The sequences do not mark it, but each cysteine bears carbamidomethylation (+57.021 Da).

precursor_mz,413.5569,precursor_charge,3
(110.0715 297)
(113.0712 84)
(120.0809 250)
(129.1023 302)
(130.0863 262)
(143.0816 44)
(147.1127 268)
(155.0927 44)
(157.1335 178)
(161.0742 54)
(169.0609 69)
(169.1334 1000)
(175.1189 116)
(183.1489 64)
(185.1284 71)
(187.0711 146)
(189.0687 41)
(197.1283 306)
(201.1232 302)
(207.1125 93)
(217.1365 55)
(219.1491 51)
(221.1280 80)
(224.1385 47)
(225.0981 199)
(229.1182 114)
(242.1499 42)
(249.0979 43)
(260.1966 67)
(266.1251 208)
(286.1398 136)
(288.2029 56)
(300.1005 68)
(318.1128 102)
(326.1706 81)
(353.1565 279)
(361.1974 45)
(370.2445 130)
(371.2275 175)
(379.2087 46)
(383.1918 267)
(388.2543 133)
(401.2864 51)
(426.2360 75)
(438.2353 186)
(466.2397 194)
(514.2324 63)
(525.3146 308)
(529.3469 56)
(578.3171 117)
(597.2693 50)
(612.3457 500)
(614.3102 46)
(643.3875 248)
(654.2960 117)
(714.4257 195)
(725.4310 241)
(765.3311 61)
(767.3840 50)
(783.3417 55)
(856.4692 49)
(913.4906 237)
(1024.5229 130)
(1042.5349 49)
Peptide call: PVEGMLSHQLK
Assignment confidence: 99%
Lower-ranked matches: n/a
PTMs: none; Calculated mass: 1237.6489 Da; Matched intensity: 72%; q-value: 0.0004
Matched peaks:
m/z 110.0715: imm H
m/z 129.1023: y1-H2O
m/z 130.0863: y1-NH3
m/z 147.1127: y1
m/z 161.0742: internal GM-CO
m/z 169.0609: internal EG-H2O
m/z 169.1334: a2
m/z 187.0711: internal EG
m/z 189.0687: internal GM
m/z 197.1283: b2
m/z 201.1232: internal LS
m/z 225.0981: internal SH
m/z 229.1182: internal VE
m/z 242.1499: internal QL
m/z 260.1966: y2
m/z 266.1251: internal HQ
m/z 286.1398: internal VEG
m/z 300.1005: internal EGM-H2O
m/z 318.1128: internal EGM
m/z 326.1706: b3
m/z 353.1565: internal SHQ
m/z 370.2445: y3-H2O
m/z 371.2275: y3-NH3
m/z 379.2087: internal HQL
m/z 383.1918: b4
m/z 388.2543: y3
m/z 466.2397: internal LSHQ
m/z 514.2324: b5
m/z 525.3146: y4
m/z 612.3457: y5
m/z 725.4310: y6
m/z 856.4692: y7
m/z 913.4906: y8
m/z 1024.5229: y9-H2O
m/z 1042.5349: y9

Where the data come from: Organisms in this study: Spodoptera frugiperda and Trichoplusia ni. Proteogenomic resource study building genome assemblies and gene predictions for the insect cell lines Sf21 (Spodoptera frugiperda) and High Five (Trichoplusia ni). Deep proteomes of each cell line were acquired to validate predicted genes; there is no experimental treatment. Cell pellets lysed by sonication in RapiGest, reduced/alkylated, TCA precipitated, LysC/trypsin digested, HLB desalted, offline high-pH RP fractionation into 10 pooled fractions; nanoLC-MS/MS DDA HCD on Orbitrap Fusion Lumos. Conditions of this sample: strain: Sf21; material: cells; extract: tryptic peptides, high pH reversed-phase prefractionated; method: MaxQuant Andromeda peak list, HCD FTMS. Enzymatic digestion was performed using trypsin. The peak lists were processed by MaxQuant, which moves fragments of known charge to their 1+ m/z.